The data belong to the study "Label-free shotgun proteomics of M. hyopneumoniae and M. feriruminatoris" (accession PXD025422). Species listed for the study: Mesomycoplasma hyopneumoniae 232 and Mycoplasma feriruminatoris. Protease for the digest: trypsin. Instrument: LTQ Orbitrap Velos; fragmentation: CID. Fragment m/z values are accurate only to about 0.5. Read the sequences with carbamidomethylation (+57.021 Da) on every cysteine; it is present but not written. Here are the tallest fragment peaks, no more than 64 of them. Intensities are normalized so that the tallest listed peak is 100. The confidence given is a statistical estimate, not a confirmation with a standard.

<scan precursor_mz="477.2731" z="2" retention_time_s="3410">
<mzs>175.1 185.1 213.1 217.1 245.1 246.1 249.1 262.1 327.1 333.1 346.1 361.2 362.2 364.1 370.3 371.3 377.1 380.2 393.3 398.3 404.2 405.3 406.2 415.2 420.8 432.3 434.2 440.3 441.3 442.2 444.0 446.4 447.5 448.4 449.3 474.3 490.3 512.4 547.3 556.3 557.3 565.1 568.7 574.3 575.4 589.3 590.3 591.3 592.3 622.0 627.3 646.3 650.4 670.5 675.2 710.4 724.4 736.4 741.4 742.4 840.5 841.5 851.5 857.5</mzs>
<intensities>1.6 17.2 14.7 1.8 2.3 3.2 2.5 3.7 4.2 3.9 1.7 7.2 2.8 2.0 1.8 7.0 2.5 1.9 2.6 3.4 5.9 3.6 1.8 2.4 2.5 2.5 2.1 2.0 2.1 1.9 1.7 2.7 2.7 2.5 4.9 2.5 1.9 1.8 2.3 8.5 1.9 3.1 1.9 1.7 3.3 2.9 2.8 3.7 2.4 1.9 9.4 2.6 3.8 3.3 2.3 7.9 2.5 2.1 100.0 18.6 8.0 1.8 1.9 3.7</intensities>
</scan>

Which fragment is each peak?
a2 185.1 | b2 213.1 | y2 246.1 | y3 393.3 | b4 398.3 | y7 2+ 420.8 | y4 556.3 | y4 iso1 557.3 | y5 627.3 | y6-NH3 724.4 | y6 741.4 | y6 iso1 742.4 | y7 840.5 | y7 iso1 841.5

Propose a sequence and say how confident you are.
IVNAYFVK (probable, 90%)

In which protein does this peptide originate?
Proline--tRNA ligase (proS, Q600Q7, Mesomycoplasma hyopneumoniae), residues 53 to 60.

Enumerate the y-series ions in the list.
y2, y3, y4, y5, y6 and y7.